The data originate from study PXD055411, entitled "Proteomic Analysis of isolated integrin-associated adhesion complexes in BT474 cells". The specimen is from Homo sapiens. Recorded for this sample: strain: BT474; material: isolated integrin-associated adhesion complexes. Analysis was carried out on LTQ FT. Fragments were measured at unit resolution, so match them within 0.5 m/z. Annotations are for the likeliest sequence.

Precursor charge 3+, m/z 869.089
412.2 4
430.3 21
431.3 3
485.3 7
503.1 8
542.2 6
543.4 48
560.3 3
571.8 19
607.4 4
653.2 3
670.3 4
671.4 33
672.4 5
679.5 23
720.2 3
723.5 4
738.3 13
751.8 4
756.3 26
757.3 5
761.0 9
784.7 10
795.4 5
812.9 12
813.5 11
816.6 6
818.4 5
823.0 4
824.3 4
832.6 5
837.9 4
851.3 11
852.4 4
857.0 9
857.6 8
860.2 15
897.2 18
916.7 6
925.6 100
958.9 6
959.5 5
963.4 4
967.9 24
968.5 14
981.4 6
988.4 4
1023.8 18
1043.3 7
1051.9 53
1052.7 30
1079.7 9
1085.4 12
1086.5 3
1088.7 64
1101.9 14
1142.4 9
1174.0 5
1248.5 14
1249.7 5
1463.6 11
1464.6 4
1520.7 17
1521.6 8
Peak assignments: y21++ at 925.6 | b26++ at 1088.7 | y24++ at 1051.9 | y11++ at 543.4 | y7 at 671.4 | b9 at 756.3 | b23++ at 967.9 | y15++ at 679.5 | y4 at 430.3 | y12++ at 571.8 | y20++ at 897.2 | y23++ at 1023.8 | b19 at 1520.7 | b15 at 1248.5 | y25++ at 1101.9 | b9-H2O at 738.3 | y11 at 1085.4 | y18++ at 812.9 | b18 at 1463.6 | y17++ at 784.7 | b21-H2O++ at 857.0 | b19++ at 761.0 | b26-H2O++ at 1079.7 | y12 at 1142.4 | b6 at 503.1 | b19 M+1 at 1521.6 | b12 at 981.4 | b23-H2O++ at 958.9 | b7-H2O at 542.2 | b10-H2O at 795.4 | y7 M+1 at 672.4 | y8 at 818.4 | b9 M+1 at 757.3 | b12-H2O at 963.4 | b19-H2O++ at 751.8 | y10 at 988.4 | y13++ at 607.4 | y4-H2O at 412.2 | y15-H2O++ at 670.3 | b18-H2O++ at 723.5 | b18 M+1 at 1464.6 | y11 M+1 at 1086.5 | b7 at 560.3 | y4 M+1 at 431.3
Likeliest peptide: GSDGSVGPVGPAGPIGSAGPP(ox)GFP(ox)GAP(ox)GPK(ox) (prob. 45%); GSDGSVGPVGPAGPIGSAGPP(ox)GFP(ox)GAPGP(ox)K(ox) (prob. 45%); GSDGSVGPVGPAGPIGSAGP(ox)PGFP(ox)GAP(ox)GPK(ox) (prob. 5%); GSDGSVGPVGPAGPIGSAGP(ox)PGFP(ox)GAPGP(ox)K(ox) (prob. 5%)
Too few site-determining ions to place the modification firmly.
Species: Homo sapiens
Measured neutral mass: 2604.245 Da